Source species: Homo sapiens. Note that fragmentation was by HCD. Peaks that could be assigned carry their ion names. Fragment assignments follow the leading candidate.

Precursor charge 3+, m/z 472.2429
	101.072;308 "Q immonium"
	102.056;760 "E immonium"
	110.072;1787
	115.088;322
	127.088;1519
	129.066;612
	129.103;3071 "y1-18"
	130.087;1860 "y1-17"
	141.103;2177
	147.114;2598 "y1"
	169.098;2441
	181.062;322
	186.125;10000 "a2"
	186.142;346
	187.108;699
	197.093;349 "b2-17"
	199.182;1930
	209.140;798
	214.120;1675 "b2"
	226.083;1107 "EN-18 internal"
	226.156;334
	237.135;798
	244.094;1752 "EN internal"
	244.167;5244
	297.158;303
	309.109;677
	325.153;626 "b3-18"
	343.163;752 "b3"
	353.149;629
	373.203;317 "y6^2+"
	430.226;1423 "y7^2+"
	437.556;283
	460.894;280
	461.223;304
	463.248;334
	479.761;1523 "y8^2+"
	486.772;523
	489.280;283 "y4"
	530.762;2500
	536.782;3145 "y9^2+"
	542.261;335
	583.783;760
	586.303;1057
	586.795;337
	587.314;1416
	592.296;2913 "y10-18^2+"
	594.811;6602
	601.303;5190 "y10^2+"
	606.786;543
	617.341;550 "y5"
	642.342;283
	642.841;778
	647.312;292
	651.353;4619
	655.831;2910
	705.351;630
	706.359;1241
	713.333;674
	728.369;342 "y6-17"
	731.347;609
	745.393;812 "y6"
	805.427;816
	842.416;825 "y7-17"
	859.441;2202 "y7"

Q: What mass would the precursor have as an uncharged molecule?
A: 1413.707 Da = 3 × (m/z − 1.00728).

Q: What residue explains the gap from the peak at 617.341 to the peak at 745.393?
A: The gap amounts to 128.052; the matching residue is glutamine (Q) at residue mass 128.059.

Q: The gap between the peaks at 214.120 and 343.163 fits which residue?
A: Difference 129.043, in line with glutamate (E) (residue mass 129.043).

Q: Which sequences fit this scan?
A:
1) NVENVNQQRGEK (prob. 99%)